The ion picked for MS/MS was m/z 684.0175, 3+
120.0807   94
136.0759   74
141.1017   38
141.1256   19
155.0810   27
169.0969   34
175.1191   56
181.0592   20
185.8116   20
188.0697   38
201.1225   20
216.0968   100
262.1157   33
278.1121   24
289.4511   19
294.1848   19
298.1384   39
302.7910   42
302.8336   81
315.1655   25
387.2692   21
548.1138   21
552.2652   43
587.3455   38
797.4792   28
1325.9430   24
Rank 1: SQVYNFSAGPAMLPAEVLR (strong, 90%)
Mods: none
Molecular formula: C92H144N24O27S
Mass error: -2.3 ppm
Explained intensity: 65%
Bond coverage: 6 of 18
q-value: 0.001
Protein: Phosphoserine aminotransferase (serC, B4ET24)
Species: Proteus mirabilis
Neutral mass: 2049.031 Da
Fragment matches: y1 175.1191; y3 387.2692; y5 587.3455; y5^2 294.1848; y7 797.4792; b2 216.0968; b3 315.1655; b3-NH3 298.1384; PA-CO internal 141.1017; GP internal 155.0810; PA internal 169.0969; NF internal 262.1157; YN internal 278.1121; Imm-F 120.0807; Imm-Y 136.0759

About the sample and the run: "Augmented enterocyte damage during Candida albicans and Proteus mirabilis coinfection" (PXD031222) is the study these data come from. Organisms in this study: Candida albicans and Proteus mirabilis HI4320. Experimental condition: strain: HI4320; medium: KBM cell culture medium; treatment: none (unconditioned medium); time: 5 h. Protein cleavage by trypsin. The experiment used Q Exactive HF as its mass spectrometer.